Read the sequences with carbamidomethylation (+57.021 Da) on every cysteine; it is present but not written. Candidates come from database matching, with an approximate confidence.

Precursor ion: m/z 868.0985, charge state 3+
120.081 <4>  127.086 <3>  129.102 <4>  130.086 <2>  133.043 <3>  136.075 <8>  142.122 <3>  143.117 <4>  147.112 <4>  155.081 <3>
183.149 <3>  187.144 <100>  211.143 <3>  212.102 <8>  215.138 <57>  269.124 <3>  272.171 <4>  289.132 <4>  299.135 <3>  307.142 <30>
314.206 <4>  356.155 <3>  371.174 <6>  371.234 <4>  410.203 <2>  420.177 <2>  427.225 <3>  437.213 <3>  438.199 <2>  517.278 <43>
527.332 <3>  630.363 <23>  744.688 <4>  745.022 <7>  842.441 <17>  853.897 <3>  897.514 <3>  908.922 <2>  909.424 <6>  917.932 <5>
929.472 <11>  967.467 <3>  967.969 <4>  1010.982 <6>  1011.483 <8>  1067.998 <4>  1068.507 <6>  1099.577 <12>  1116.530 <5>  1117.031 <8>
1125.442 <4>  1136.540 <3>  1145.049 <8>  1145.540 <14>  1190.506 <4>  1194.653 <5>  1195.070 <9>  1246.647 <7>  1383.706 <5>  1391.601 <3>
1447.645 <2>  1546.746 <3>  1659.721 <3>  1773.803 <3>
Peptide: TIVGPNSVQCYHFGLSPDLPICK (0.99)
Modified residues: only the fixed ones
Formula: C116H180N30O34S2
Precursor error: +0.7 ppm
Share of listed intensity explained: 82%
Backbone bonds with an ion: 17 of 22
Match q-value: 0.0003
Measured neutral mass: 2601.274 Da
Termini: one end was not made by the enzyme
Residues whose order the peaks leave open: T1-I2, C10-Y11, G14-L15, P17-D18, P20-I21
Fragment matches: 120.08 = imm. F, 127.09 = int. GP-CO, 129.10 = y1-H2O, 130.09 = y1-NH3, 133.04 = imm. C(cam), 136.08 = imm. Y, 147.11 = y1, 155.08 = int. GP, 183.15 = int. LP-CO, 187.14 = a2, 211.14 = int. LP, 212.10 = int. PN, 215.14 = b2, 269.12 = int. GPN, 289.13 = y2-H2O, 299.14 = int. PNS, 307.14 = y2, 314.21 = b3, 356.16 = int. GPNS, 371.17 = int. PIC, 517.28 = y4, 630.36 = y5, 842.44 = y7, 853.90 = y14++, 908.92 = y15-H2O++, 909.42 = y15-NH3++, 917.93 = y15++, 929.47 = y8, 967.47 = y16++, 967.97 = y16++ M+1, 1010.98 = y17++, 1011.48 = y17++ M+1, 1068.00 = y18++, 1068.51 = y18++ M+1, 1099.58 = y10, 1116.53 = y19++, 1117.03 = y19++ M+1, 1145.05 = y20++, 1246.65 = y11, 1383.71 = y12

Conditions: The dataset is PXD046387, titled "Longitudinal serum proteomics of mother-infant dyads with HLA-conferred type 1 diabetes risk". The biological source of the sample is Homo sapiens. The sample: material: serum; clinical group: HLA-conferred type 1 diabetes risk; time: time of delivery. Proteins were digested with trypsin. Spectra were recorded on Q Exactive HF using HCD fragmentation.